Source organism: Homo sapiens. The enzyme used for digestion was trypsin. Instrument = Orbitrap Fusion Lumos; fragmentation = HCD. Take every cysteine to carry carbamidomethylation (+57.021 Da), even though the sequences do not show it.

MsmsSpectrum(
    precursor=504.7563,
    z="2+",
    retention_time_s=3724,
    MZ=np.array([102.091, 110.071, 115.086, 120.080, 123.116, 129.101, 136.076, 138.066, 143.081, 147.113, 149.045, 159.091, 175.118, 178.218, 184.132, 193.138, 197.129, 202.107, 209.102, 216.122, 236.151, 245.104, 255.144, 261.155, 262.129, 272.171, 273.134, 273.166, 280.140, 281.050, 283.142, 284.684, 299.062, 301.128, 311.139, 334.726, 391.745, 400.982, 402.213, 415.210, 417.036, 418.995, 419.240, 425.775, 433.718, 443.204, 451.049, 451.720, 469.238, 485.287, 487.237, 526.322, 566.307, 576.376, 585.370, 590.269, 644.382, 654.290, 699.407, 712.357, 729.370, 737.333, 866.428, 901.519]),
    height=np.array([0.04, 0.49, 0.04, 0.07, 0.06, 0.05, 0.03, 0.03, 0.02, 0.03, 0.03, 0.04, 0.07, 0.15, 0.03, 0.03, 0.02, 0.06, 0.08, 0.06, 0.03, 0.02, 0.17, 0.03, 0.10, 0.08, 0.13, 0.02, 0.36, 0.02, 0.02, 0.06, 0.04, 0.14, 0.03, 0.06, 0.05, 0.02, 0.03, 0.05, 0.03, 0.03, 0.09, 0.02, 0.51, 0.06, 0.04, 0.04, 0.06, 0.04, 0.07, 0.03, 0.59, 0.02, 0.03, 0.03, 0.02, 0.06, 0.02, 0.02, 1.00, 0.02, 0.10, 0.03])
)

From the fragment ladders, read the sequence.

With a charge of 2+, the precursor at m/z 504.7563 amounts to 1007.498 Da as a neutral molecule.

y series, C-terminal end first, starting from the mass of water plus a proton (19.018):
y1 175.118: +156.100 = R
y2 272.171: +97.053 = P
y3 419.240: +147.069 = F
y4 566.307: +147.067 = F
y5 729.370: +163.063 = Y
y6 866.428: +137.058 = H
Intact peptide (MH+) less the final y ion: 142.08 = perhaps A + A

The b series goes from the N-terminus, and its starting value is a proton (1.007):
b2 143.081: +142.074 = perhaps A + A
b3 280.140: +137.059 = H
b4 443.204: +163.064 = Y
b5 590.269: +147.065 = F
b6 737.333: +147.064 = F
Delta (MH+ - H2O - last b): 253.16 = possibly P + R (order not shown)

Sequence with mass gaps: [gap 142.074]HYFFPR.

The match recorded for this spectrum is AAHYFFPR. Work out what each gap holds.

The gap of 142.074 is AA, calculated 142.074.
Whole peptide: calculated 1007.498 Da, measured 1007.498.

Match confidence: very high, 99%
Fragment annotation: H immonium at 110.07, a2 at 115.09, F immonium at 120.08, Y immonium at 136.08, b2 at 143.08, y1 at 175.12, int AH at 209.10, y2-NH3 at 255.14, b3-H2O at 262.13, y2 at 272.17, int HY-CO at 273.13, b3 at 280.14, int YF-CO at 283.14, int HY at 301.13, int YF at 311.14, y3-NH3 at 402.21, a4 at 415.21, y3 at 419.24, y6(2+) at 433.72, b4 at 443.20, y7(2+) at 469.24, y4 at 566.31, b5 at 590.27, y5 at 729.37, b6 at 737.33, y6 at 866.43